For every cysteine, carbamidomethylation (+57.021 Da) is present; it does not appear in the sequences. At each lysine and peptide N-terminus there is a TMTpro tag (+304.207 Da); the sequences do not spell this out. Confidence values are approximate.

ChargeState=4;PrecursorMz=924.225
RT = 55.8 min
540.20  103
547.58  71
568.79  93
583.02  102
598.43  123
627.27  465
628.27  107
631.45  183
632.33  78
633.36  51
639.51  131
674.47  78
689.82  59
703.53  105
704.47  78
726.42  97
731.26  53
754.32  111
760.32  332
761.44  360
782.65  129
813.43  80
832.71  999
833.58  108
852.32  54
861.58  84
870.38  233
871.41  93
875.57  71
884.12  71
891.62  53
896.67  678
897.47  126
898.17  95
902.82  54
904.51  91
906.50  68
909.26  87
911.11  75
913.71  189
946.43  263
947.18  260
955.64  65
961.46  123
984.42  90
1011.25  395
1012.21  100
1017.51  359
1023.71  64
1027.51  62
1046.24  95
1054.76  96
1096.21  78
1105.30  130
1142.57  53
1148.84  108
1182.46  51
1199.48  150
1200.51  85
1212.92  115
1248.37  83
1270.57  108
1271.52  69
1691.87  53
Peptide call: KAEGVALTNATGAVESTSQAGDR(+0.98)GSVSSYDR (very likely, 90%)
Modified residues: citrullination on R23
Chemical formula: C141[13C]14H255N41[15N]4O58
Calculated monoisotopic mass: 3692.8739 Da
Intensity explained: 51%
Cleavages seen: 20 of 30
Protein match: Protein kinase C and casein kinase substrate in neurons protein 1 (PACSIN1, Q9BY11)
Position in protein: 322-352
Order not fixed by the main ion series: K1-V5, N9-A10, T11-G12, A13-V14, S28-R31
Marked peaks:
y_4: 540.20
b_5++: 547.58
b_6++: 583.02
y_5: 627.27
y_5 iso1: 628.27
b_7++: 639.51
b_8++: 689.82
y_6: 726.42
b_10++: 782.65
y_7: 813.43
b_11++ or b_20+++: 832.71
y_8-H2O: 852.32
b_12++: 861.58
y_8: 870.38
y_8 iso1: 871.41
b_14++: 946.43
b_24+++: 961.46
b_15++: 1011.25
y_9: 1027.51
b_16++: 1054.76
b_17-H2O++: 1096.21
b_17++: 1105.30
y_10: 1142.57
b_18++: 1148.84
y_11-NH3: 1182.46
y_11: 1199.48
y_11 iso1: 1200.51
b_19++: 1212.92
b_20++: 1248.37
y_12: 1270.57
y_12 iso1: 1271.52

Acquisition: The sample is from Homo sapiens. The sample: material: retina (macular punch inferior to fovea); mixed in multiplex: post-mortem interval 12 h and 18 h, 7 donors; fraction: high pH fraction 24% acetonitrile. Protease used: trypsin. Instrument = Orbitrap Eclipse; fragmentation = CID. Fragment tolerance: 0.5 m/z.